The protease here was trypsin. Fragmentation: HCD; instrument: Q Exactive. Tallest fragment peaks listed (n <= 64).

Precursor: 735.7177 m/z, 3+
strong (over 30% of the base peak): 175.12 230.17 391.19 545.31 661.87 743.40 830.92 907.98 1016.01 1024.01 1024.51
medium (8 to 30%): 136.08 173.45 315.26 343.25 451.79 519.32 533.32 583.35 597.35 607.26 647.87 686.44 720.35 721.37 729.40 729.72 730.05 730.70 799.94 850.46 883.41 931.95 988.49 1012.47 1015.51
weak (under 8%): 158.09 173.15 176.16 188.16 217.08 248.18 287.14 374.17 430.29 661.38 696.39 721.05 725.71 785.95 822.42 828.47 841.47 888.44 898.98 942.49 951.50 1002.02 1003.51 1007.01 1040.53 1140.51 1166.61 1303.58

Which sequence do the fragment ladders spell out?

Since the precursor at m/z 735.7177 has charge 3+, its neutral mass is 2204.131 Da.

y ladder (C-terminus first), start = water + proton (19.018):
y1 175.12: +156.10 = R
y3 391.19: +216.07 = possibly D + T, or E + S
y5 607.26: +216.07 = possibly D + T, or E + S
y6 720.35: +113.09 = L/I
y7 883.41: +163.06 = Y
y8 1012.47: +129.06 = E
y9 1140.51: +128.04 = Q
y10 1303.58: +163.07 = Y
Beyond the last y ion, up to the whole peptide (MH+): 901.56 = a gap that this step does not resolve

The b-ion series, read from the N-terminus, with a start of 1.007 (one proton):
b1 343.25: +342.24 = L/I with the terminal +229.16
b2 430.29: +87.04 = S
b3 545.31: +115.02 = D

Given the precursor mass, the b ion at 545.31 and the y ion at 1303.58 break bonds that are 357.26 apart: K(+229.16)

Partial sequence: [+229.1629]-LSDK[+229.1629]YQEYL[216.07 Da][216.07 Da]R. Any L could be I.

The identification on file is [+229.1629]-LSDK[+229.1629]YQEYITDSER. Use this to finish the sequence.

TD accounts for the 216.07 gap (calc. 216.075).
SE accounts for the 216.07 gap (calc. 216.075).
The peptide's calculated mass is 2204.137 Da.

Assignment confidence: very high, 99%
Peak annotations: Y immonium (136.08), y1-NH3 (158.09), y1 (175.12), internal TD (217.08), intact tag (230.17), y2-NH3 (287.14), a1 (315.26), b1 (343.25), y3-NH3 (374.17), y3 (391.19), b2 (430.29), b4 2+ (451.79), b5 2+ (533.32), b3 (545.31), b6 2+ (597.35), y5 (607.26), b7 2+ (661.87), y6 (720.35), precursor-NH3 3+ (730.05), b8 2+ (743.40), b9 2+ (799.94), y11 2+ (830.92), b10-H2O 2+ (841.47), b10 2+ (850.46), y7 (883.41), y12 2+ (888.44), b11-H2O 2+ (898.98), b11 2+ (907.98), y13 2+ (931.95), b12-H2O 2+ (942.49), b12 2+ (951.50), b13-H2O 2+ (1007.01), y8 (1012.47), b13 2+ (1016.01), y9 (1140.51), y10 (1303.58)